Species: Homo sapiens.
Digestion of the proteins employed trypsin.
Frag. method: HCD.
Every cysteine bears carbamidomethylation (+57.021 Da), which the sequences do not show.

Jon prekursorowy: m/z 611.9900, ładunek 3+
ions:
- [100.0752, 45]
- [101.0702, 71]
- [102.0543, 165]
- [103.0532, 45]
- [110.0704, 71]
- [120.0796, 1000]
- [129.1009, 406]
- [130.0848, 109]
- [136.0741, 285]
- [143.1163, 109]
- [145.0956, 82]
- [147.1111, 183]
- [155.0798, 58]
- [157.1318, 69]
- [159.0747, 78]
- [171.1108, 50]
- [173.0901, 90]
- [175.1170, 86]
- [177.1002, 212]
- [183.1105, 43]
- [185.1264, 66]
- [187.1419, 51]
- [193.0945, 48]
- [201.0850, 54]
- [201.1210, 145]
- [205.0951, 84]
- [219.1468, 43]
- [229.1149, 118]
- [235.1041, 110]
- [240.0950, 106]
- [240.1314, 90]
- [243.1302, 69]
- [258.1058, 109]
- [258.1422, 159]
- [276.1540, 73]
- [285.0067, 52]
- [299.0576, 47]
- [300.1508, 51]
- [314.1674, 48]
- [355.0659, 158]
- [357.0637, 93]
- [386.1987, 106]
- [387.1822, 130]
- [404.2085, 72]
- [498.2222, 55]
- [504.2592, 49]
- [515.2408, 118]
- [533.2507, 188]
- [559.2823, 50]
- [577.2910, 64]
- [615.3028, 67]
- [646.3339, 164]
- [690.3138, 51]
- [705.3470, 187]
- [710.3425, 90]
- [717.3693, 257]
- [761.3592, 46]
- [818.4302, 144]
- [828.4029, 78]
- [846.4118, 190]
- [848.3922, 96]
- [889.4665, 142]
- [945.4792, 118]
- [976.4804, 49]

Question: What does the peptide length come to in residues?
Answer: It contains 16 residues.

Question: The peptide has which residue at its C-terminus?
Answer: Lysine, i.e. K.

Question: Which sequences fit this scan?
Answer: {"ATEKFQLAVEALEQEK": "99%"}

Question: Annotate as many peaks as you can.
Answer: 147.1111 [y(1)] | 276.1540 [y(2)] | 404.2085 [y(3)] | 533.2507 [y(4)] | 646.3339 [y(5)] | 717.3693 [y(6)] | 846.4118 [y(7)] | 945.4792 [y(8)] | 173.0901 [b(2)] | 577.2910 [b(5)] | 705.3470 [b(6)] | 818.4302 [b(7)] | 889.4665 [b(8)] | 129.1009 [y(1)-H2O] | 130.0848 [y(1)-NH3] | 258.1422 [y(2)-H2O] | 386.1987 [y(3)-H2O] | 387.1822 [y(3)-NH3] | 515.2408 [y(4)-H2O] | 828.4029 [y(7)-H2O] | 155.0798 [b(2)-H2O] | 559.2823 [b(5)-H2O] | 145.0956 [a(2)] | 143.1163 [internal AV-CO] | 157.1318 [internal LA-CO] | 171.1108 [internal AV] | 185.1264 [internal LA] | 201.0850 [internal EA] | 201.1210 [internal VE-CO] | 229.1149 [internal VE] | 240.0950 [internal EQ-H2O] | 243.1302 [internal LE] | 258.1058 [internal EQ] | 300.1508 [internal AVE] | 314.1674 [internal EAL] | 101.0702 [Imm-Q] | 102.0543 [Imm-E] | 120.0796 [Imm-F]